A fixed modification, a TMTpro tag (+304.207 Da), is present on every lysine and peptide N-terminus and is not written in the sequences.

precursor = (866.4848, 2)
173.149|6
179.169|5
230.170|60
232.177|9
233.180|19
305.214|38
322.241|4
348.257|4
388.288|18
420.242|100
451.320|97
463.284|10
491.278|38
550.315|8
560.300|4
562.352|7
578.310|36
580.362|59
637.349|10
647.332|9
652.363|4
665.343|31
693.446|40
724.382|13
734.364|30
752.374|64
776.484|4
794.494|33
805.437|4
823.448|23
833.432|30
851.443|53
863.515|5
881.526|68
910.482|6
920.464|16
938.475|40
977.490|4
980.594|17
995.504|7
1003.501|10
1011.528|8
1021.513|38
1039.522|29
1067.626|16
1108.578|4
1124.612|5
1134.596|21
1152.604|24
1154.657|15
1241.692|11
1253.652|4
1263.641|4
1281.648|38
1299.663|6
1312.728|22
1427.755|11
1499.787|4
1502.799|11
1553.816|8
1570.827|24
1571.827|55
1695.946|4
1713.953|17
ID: DASSSVSTLEK
Estimated probability: 0.99
PTMs: only the fixed ones; Formula: C61[13C]14H128N14[15N]4O27; Calculated monoisotopic mass: 1730.9547 Da; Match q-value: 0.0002; Species: Mus musculus; Measured neutral mass: 1730.955 Da; Order not fixed by the main ion series: none
Explained peaks:
intact tag: 305.214
b1: 420.242
y1: 451.320
a2: 463.284
b2: 491.278
a3: 550.315
b3-H2O: 560.300
y2-H2O: 562.352
b3: 578.310
y2: 580.362
a4: 637.349
b4-H2O: 647.332
b4: 665.343
y3: 693.446
a5: 724.382
b5-H2O: 734.364
b5: 752.374
y4-H2O: 776.484
y4: 794.494
a6: 823.448
b6-H2O: 833.432
b6: 851.443
y5-H2O: 863.515
y5: 881.526
a7: 910.482
b7-H2O: 920.464
b7: 938.475
y6: 980.594
a8: 1011.528
b8-H2O: 1021.513
b8: 1039.522
y7: 1067.626
a9: 1124.612
b9-H2O: 1134.596
b9: 1152.604
y8: 1154.657
y9: 1241.692
a10: 1253.652
b10-H2O: 1263.641
b10: 1281.648
y10: 1312.728

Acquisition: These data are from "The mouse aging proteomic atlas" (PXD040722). The biological material was derived from Mus musculus. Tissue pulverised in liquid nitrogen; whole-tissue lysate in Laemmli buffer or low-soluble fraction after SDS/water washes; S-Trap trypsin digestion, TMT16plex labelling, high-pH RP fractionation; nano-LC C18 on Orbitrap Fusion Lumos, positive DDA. The sample: strain: C57BL/6J; genotype: wild type; mixed in run: ages 6, 15, 24 and 30 months. Digested with trypsin. Instrument used: Orbitrap Fusion Lumos.